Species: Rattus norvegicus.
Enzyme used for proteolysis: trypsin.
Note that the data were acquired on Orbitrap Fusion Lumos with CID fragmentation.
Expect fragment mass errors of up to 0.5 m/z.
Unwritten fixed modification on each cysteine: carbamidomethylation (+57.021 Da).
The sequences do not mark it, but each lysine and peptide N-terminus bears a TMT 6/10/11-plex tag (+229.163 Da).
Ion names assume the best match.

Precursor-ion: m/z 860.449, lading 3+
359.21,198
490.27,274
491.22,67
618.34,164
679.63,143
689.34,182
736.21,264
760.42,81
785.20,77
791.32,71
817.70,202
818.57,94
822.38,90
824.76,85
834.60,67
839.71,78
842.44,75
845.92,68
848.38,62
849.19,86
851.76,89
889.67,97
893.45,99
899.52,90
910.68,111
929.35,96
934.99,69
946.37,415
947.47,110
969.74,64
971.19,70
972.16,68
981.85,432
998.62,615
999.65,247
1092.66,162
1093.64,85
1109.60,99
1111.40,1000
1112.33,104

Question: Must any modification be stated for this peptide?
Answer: Negative.

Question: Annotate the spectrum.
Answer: 359.21 [y3+ +PSR], 490.27 [y4+ +M], 618.34 [y5+ +Q], 689.34 [y6+ +A], 760.42 [y7+ +A], 946.37 [y9+ +GE], 1109.60 [y10+ +Y], 791.32 [y14++], 899.52 [b6+], 998.62 [b7+ +V], 679.63 [b10++ +PVY], 736.21 [b11++ +L], 817.70 [b12++ +Y], 845.92 [b13++ +G], 910.68 [b14++ +E], 981.85 [b16++ +AA], 1111.40 [b18++ +QM], 929.35 [y9-NH3+], 491.22 [y4+ isotope], 947.47 [y9+ isotope], 999.65 [b7+ isotope]

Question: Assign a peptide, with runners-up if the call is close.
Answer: LAEELNVPVYLYGEAAQMPSR (high, 99%)